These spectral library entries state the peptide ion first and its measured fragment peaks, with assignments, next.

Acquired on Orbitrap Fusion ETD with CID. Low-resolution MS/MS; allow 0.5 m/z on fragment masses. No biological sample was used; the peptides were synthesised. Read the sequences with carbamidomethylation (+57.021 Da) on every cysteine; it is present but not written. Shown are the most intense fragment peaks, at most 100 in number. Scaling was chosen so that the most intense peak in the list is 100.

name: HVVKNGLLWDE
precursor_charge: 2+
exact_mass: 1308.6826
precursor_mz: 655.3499
mz: [209.1, 237.1, 302.1, 318.2, 432.1, 449.1, 459.2, 472.3, 474.2, 477.3, 502.3, 509.3, 510.4, 515.4, 524.4, 538.3, 542.3, 548.4, 554.3, 555.3, 558.3, 562.3, 563.3, 566.4, 568.0, 568.9, 573.4, 574.5, 576.2, 579.3, 580.2, 581.9, 582.7, 584.4, 589.3, 590.6, 591.5, 595.3, 597.9, 599.1, 605.7, 609.4, 610.7, 617.6, 619.3, 620.3, 621.4, 622.5, 623.4, 625.0, 626.6, 627.5, 628.3, 632.5, 633.4, 634.2, 636.4, 637.2, 638.2, 639.4, 640.5, 641.4, 643.4, 644.4, 646.1, 646.9, 649.0, 718.1, 736.4, 737.3, 748.4, 767.4, 768.5, 783.7, 784.5, 802.5, 807.5, 811.2, 820.0, 845.6, 846.4, 847.7, 848.6, 851.5, 852.6, 861.5, 862.4, 865.1, 867.6, 868.5, 882.5, 920.5, 921.4, 926.5, 974.4, 1073.5, 1074.4, 1091.6, 1163.5, 1172.6]
y: [10, 25, 9, 11, 8, 18, 9, 8, 9, 8, 13, 8, 21, 16, 26, 10, 12, 13, 12, 16, 8, 13, 10, 9, 10, 8, 30, 11, 8, 8, 9, 70, 9, 11, 9, 13, 14, 8, 10, 14, 13, 9, 12, 16, 16, 10, 9, 11, 23, 10, 21, 35, 8, 15, 15, 9, 40, 77, 34, 8, 14, 9, 22, 10, 100, 44, 10, 9, 18, 11, 14, 14, 8, 25, 20, 9, 14, 8, 10, 13, 11, 9, 9, 10, 10, 43, 13, 8, 8, 10, 11, 8, 8, 8, 13, 73, 22, 8, 8, 16]
annotation: ["a2+", "b2+", null, "b3-H2O+", null, "y3+", null, null, null, null, null, null, null, null, null, null, null, null, null, null, null, "y4+", null, null, null, null, null, null, null, null, null, "b10++", null, null, null, null, null, null, null, null, null, null, null, null, null, null, null, null, null, null, null, null, null, null, null, null, null, null, null, null, null, null, null, null, "parent-H2O++", null, null, null, null, null, "b7+", null, null, null, null, null, null, null, null, null, null, null, null, null, null, "b8+", "b8+ iso1", null, null, null, null, null, null, null, "y8+", "y9+", "y9+ iso1", null, null, "y10+"]
Probability correct: 0.99

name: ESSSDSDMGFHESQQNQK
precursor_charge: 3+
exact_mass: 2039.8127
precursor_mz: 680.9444
mz: [240.1, 268.1, 272.1, 286.2, 290.2, 327.1, 337.1, 355.1, 373.1, 389.2, 452.2, 470.1, 471.2, 488.1, 489.1, 499.9, 517.3, 539.3, 557.2, 559.5, 567.3, 572.5, 573.4, 574.3, 575.2, 576.3, 579.9, 581.0, 590.5, 591.4, 592.4, 593.4, 597.0, 597.8, 601.9, 603.0, 607.5, 609.1, 614.5, 616.3, 617.3, 623.4, 626.1, 627.3, 636.4, 637.5, 642.5, 645.3, 647.3, 648.5, 649.4, 650.3, 651.3, 653.0, 654.1, 655.3, 657.0, 658.6, 659.5, 662.2, 663.1, 664.3, 666.3, 667.4, 669.0, 671.6, 672.3, 690.1, 691.2, 724.9, 732.4, 740.1, 744.9, 759.5, 760.6, 768.5, 770.0, 803.2, 804.2, 816.9, 818.0, 821.2, 822.4, 825.8, 826.5, 833.5, 851.5, 860.4, 861.3, 869.3, 869.9, 876.6, 877.3, 878.3, 903.9, 912.9, 913.9, 938.9, 956.5, 1025.3]
y: [2, 3, 1, 4, 1, 2, 4, 5, 3, 2, 2, 13, 2, 9, 1, 16, 3, 2, 2, 2, 1, 1, 9, 3, 12, 2, 3, 2, 1, 1, 1, 2, 4, 2, 48, 16, 2, 21, 2, 1, 2, 2, 2, 1, 3, 3, 2, 5, 1, 5, 3, 1, 2, 2, 5, 2, 21, 4, 3, 4, 53, 2, 2, 21, 92, 14, 7, 6, 1, 39, 2, 3, 2, 5, 1, 100, 2, 2, 1, 9, 2, 6, 1, 42, 20, 2, 1, 7, 2, 16, 9, 2, 1, 3, 2, 21, 2, 2, 2, 3]
annotation: [null, null, null, "b3-H2O+", null, null, null, null, "b4-H2O+", "y3+", null, null, null, "b5-H2O+", "b5-H2O+ iso1", "y8++", "y4+", null, null, null, null, null, "y9++", null, "b6-H2O+", "b6-H2O+ iso1", null, null, null, null, null, null, null, null, "y10++", null, null, "y16+++", null, null, null, null, null, null, null, null, null, "y5+", null, null, null, null, null, null, null, null, null, null, null, null, null, null, null, "y11++", null, null, null, null, null, "y12++", null, null, null, null, null, "y13++", null, null, null, "y14-H2O++", null, "b8-H2O+", "b8-H2O+ iso1", "y14++", null, null, null, null, null, "y15++", null, null, null, "b9-H2O+", null, "y16++", null, null, null, null]
Probability correct: 0.99

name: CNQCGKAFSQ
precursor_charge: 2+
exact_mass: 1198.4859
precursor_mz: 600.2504
mz: [234.0, 275.1, 381.2, 403.2, 434.3, 452.2, 467.2, 472.3, 478.3, 486.2, 491.1, 500.1, 506.6, 507.5, 509.0, 510.1, 511.2, 513.5, 514.5, 515.7, 517.3, 518.2, 519.3, 521.1, 522.2, 527.3, 528.3, 529.2, 532.5, 534.6, 537.3, 542.4, 543.3, 546.3, 547.2, 548.2, 550.3, 551.3, 555.3, 556.3, 559.3, 560.3, 561.4, 563.2, 564.3, 565.1, 565.9, 567.1, 568.5, 569.2, 570.1, 571.3, 572.4, 573.4, 574.1, 574.8, 576.4, 577.4, 578.5, 579.4, 580.4, 582.4, 583.3, 584.4, 585.4, 586.4, 588.7, 589.7, 591.5, 592.3, 594.4, 637.2, 638.2, 661.5, 684.4, 706.8, 733.3, 748.3, 749.3, 763.5, 776.3, 780.4, 782.6, 783.4, 797.4, 798.5, 799.5, 800.6, 819.3, 826.6, 827.3, 843.3, 925.4, 936.4, 949.3, 966.3, 967.3, 1036.4, 1053.4, 1054.4]
y: [10, 5, 3, 4, 3, 3, 3, 3, 3, 4, 3, 6, 5, 4, 3, 3, 3, 4, 5, 3, 4, 5, 3, 4, 4, 5, 3, 3, 3, 5, 5, 4, 4, 4, 5, 4, 4, 4, 4, 5, 4, 5, 3, 9, 5, 6, 3, 3, 16, 7, 6, 8, 6, 8, 7, 3, 4, 5, 10, 7, 4, 37, 23, 3, 6, 4, 21, 4, 100, 38, 14, 6, 3, 4, 4, 3, 3, 5, 4, 4, 4, 4, 5, 6, 6, 6, 5, 3, 5, 3, 3, 4, 5, 5, 3, 17, 11, 3, 12, 8]
annotation: ["y2+", "b2+", "y3+", "b3+", null, "y4+", null, null, null, null, null, null, null, null, null, null, null, null, null, null, null, null, null, null, null, null, null, null, null, null, null, null, null, null, null, null, null, null, null, null, null, null, null, "b4+", null, null, null, null, null, null, null, null, null, null, null, null, null, null, null, null, null, null, null, null, null, null, null, null, "parent-H2O++", null, null, "y6+", "y6+ iso1", null, null, null, null, "b6+", null, null, null, null, null, null, "y7+", null, null, null, "b7+", null, null, null, "y8+", null, "b8-NH3+", "b8+", "b8+ iso1", "b9-NH3+", "b9+", "b9+ iso1"]
Probability correct: 0.99

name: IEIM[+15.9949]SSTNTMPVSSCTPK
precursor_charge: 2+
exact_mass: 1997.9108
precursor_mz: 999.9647
mz: [503.3, 505.2, 572.4, 590.3, 592.2, 631.3, 659.2, 673.2, 677.3, 679.3, 680.3, 742.4, 760.3, 772.3, 778.2, 804.5, 813.5, 822.3, 846.5, 850.4, 857.4, 861.0, 863.4, 864.4, 865.4, 868.4, 869.7, 870.3, 871.2, 874.5, 875.4, 876.4, 877.3, 878.3, 878.9, 879.5, 882.5, 892.4, 893.5, 895.4, 935.5, 936.5, 945.5, 949.7, 955.4, 956.4, 957.4, 958.3, 959.1, 960.0, 963.5, 964.3, 967.9, 968.6, 971.6, 972.8, 973.5, 975.4, 976.4, 977.5, 978.6, 980.5, 981.7, 982.4, 983.5, 990.8, 991.6, 1006.4, 1060.4, 1062.4, 1070.4, 1071.5, 1088.4, 1089.4, 1096.5, 1106.4, 1107.4, 1108.4, 1124.4, 1125.4, 1135.5, 1203.4, 1221.5, 1222.6, 1302.6, 1303.6, 1304.7, 1320.6, 1321.6, 1322.6, 1323.6, 1373.5, 1389.6, 1407.5, 1409.6, 1496.6, 1497.6, 1737.7, 1755.7, 1756.6]
y: [3, 3, 2, 2, 8, 2, 2, 2, 2, 18, 2, 3, 2, 1, 3, 2, 3, 6, 2, 2, 3, 2, 2, 3, 2, 2, 5, 3, 1, 2, 100, 21, 3, 2, 12, 3, 2, 5, 1, 4, 3, 3, 4, 2, 2, 1, 3, 3, 4, 2, 2, 3, 12, 3, 2, 3, 4, 6, 4, 3, 2, 1, 16, 13, 3, 8, 3, 7, 2, 1, 2, 2, 8, 7, 2, 19, 22, 5, 21, 5, 2, 2, 11, 4, 3, 3, 2, 6, 2, 10, 3, 2, 2, 3, 7, 12, 3, 2, 4, 2]
annotation: ["b4+", "y4+", null, null, "y5+", null, null, null, null, "y6+", "y6+ iso1", null, null, null, null, null, null, "y15++", null, null, "y8-H2O+", null, null, "a8+", null, null, null, null, null, "b8-H2O+", "y8+", "y8+ iso1", null, null, "y16++", null, null, "b8+", "b8+ iso1", null, null, null, null, null, null, null, null, null, null, null, null, null, null, null, null, null, null, "b9-H2O+", null, null, null, null, null, null, null, "parent-H2O++", null, "y9+", null, null, null, null, null, null, null, "b10-H2O+", "y10+", "y10+ iso1", "b10+", "b10+ iso1", null, null, "y11+ or b11+", null, "b12-H2O+", "b12-NH3+", "b12-NH3+ iso1", "b12+", "b12+ iso1", "y12+", "y12+ iso1", null, null, "b13+", "y13+", "y14+", "y14+ iso1", "b16-H2O+", "b16+", "b16+ iso1"]
Probability correct: 0.99

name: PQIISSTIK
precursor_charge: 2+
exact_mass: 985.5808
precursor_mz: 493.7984
mz: [198.1, 219.1, 226.1, 227.1, 235.0, 339.2, 340.2, 371.1, 408.0, 409.1, 419.1, 422.6, 424.3, 429.4, 434.2, 435.1, 436.2, 437.1, 438.2, 440.3, 445.3, 448.2, 449.3, 450.2, 451.1, 452.3, 453.3, 454.3, 455.4, 456.3, 458.1, 461.1, 462.1, 464.1, 465.3, 466.3, 468.5, 469.5, 470.7, 471.8, 473.0, 474.2, 475.4, 476.3, 477.2, 478.3, 479.4, 480.1, 481.3, 482.1, 484.5, 485.4, 487.4, 535.3, 536.3, 539.3, 553.5, 561.4, 573.5, 578.4, 579.6, 582.4, 583.4, 584.5, 585.1, 585.8, 590.3, 593.9, 597.3, 608.5, 609.8, 612.1, 615.2, 616.4, 617.6, 625.8, 626.6, 627.5, 630.6, 631.5, 633.0, 638.5, 639.4, 647.1, 648.4, 649.4, 666.5, 668.5, 674.4, 683.4, 691.5, 704.4, 709.4, 711.4, 712.6, 761.5, 762.4, 872.5, 889.5, 890.5]
y: [5, 3, 48, 3, 2, 22, 3, 2, 2, 3, 4, 3, 3, 3, 2, 2, 7, 16, 5, 2, 3, 5, 3, 2, 2, 7, 3, 2, 2, 2, 2, 2, 2, 2, 4, 6, 2, 3, 3, 5, 4, 20, 22, 13, 2, 4, 6, 5, 4, 6, 24, 58, 9, 17, 3, 3, 2, 2, 2, 3, 5, 4, 2, 8, 6, 4, 2, 3, 3, 2, 2, 3, 2, 3, 2, 4, 2, 3, 5, 6, 3, 2, 4, 4, 50, 10, 2, 2, 2, 4, 2, 3, 2, 2, 2, 100, 24, 2, 11, 4]
annotation: ["a2+", null, "b2+", null, null, "b3+", null, null, null, null, null, null, null, null, null, null, null, null, null, null, null, "y4+", null, null, null, "b4+", "b4+ iso1", null, null, null, null, null, null, null, null, null, null, null, null, null, null, null, null, null, null, null, null, null, null, null, null, null, null, "y5+", "y5+ iso1", "b5+", null, null, null, null, null, null, null, null, null, null, null, null, null, null, null, null, null, null, null, null, null, null, null, null, null, null, null, null, "y6+", "y6+ iso1", null, null, null, null, null, null, null, null, null, "y7+", "y7+ iso1", "y8-NH3+", "y8+", "y8+ iso1"]
Probability correct: 0.99